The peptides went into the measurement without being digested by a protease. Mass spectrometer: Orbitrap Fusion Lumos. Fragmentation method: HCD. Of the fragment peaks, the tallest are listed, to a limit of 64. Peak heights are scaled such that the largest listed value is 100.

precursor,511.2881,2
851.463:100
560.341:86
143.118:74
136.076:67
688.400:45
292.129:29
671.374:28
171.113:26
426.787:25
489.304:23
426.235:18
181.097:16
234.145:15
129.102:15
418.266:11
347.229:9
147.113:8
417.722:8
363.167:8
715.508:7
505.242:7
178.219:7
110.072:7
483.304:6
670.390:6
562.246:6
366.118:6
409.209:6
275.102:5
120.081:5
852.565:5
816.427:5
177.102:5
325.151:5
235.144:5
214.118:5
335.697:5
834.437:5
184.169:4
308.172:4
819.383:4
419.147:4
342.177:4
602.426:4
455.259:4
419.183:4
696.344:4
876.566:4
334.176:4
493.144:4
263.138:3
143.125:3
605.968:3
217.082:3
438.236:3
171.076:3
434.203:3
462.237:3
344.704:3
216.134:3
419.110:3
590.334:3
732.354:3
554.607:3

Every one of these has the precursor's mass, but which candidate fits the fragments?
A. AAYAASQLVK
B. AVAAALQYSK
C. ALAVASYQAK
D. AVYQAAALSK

Candidate D, AVYQAAALSK. b and y ion matches: 1 for A, 5 for B, 2 for C and 13 for D.

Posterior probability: 0.99
Explained peaks: 129.10 y1-H2O | 136.08 immonium Y | 143.12 a2 | 147.11 y1 | 171.11 b2 | 214.12 internal-AAA | 216.13 y2-H2O | 234.15 y2 | 235.14 internal-VY-CO | 263.14 internal-VY | 292.13 internal-YQ | 334.18 b3 | 335.70 y7-H2O(2+) | 342.18 internal-QAAA | 344.70 y7(2+) | 347.23 y3 | 363.17 internal-YQA | 417.72 y8-NH3(2+) | 418.27 y4 | 426.24 y8(2+) | 434.20 internal-YQAA | 462.24 b4 | 489.30 y5 | 560.34 y6 | 670.39 y7-H2O | 671.37 y7-NH3 | 688.40 y7 | 834.44 y8-NH3 | 851.46 y8